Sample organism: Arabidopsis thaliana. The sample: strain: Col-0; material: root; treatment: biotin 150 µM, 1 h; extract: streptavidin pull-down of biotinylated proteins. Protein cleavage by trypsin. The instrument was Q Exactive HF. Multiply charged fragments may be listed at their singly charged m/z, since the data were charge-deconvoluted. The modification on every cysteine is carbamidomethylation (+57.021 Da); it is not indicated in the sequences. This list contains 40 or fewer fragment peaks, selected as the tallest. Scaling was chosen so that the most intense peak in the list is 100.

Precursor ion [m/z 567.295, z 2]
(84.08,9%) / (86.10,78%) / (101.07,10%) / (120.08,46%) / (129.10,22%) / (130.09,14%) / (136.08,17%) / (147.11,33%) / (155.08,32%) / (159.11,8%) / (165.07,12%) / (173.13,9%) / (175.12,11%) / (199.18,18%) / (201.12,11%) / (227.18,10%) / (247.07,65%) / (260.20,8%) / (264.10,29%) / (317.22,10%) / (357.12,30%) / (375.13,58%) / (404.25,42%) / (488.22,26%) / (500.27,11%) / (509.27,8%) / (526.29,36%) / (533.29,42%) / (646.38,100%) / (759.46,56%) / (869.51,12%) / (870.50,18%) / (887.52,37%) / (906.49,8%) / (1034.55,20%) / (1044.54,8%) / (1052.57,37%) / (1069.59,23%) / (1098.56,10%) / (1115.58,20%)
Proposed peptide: (fo)-AM(ox)QLLESGLK
Reliability: 85%
Other candidates: none of these - 15%
Chemical formula: C48H84N12O17S; Calculated mass: 1132.5798 Da; Matched intensity: 69%; Precursor neutral mass: 1132.575 Da; Residues the ladder does not order: none
Assigned peaks: {"84.08": "Imm-K-NH3", "86.10": "Imm-L/I", "101.07": "Imm-Q", "129.10": "y1-H2O", "130.09": "y1-NH3", "147.11": "y1", "199.18": "int. LL-CO", "227.18": "int. LL", "247.07": "b2", "260.20": "y2", "317.22": "y3", "357.12": "b3-H2O", "375.13": "b3", "404.25": "y4", "488.22": "b4", "509.27": "y9-NH3^2", "533.29": "y5", "646.38": "y6", "759.46": "y7", "869.51": "y8-H2O", "870.50": "y8-NH3", "887.52": "y8", "1034.55": "y9"}